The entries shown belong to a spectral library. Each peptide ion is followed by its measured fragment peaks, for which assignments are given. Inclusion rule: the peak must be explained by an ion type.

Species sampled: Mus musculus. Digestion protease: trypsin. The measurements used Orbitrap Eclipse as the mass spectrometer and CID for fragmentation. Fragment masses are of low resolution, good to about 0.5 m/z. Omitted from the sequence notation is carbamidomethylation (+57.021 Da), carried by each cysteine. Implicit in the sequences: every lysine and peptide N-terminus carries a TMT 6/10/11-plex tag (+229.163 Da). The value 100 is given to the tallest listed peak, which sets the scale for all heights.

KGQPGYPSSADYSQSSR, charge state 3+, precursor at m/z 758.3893
545.63/100 = b6^2
774.08/52 = b11^2
463.98/49 = b5^2
727.08/43 = y6
1184.35/42 = y11
386.91/32 = b3^2
772.44/20 = b3
1089.55/20 = b6
592.95/14 = y11^2
1090.57/14 = b6 M+1
1000.40/8 = y9
637.41/7 = b8^2
1050.15/7 = b16^2
842.33/6 = y7
744.36/6 = a3
1501.39/6 = y14
564.37/6 = y5
1087.39/6 = y10
913.40/5 = y8
1061.61/5 = a6
1001.28/5 = y9 M+1
680.77/5 = b9^2
926.56/4 = b5
963.04/4 = b14^2
Estimated probability: 99%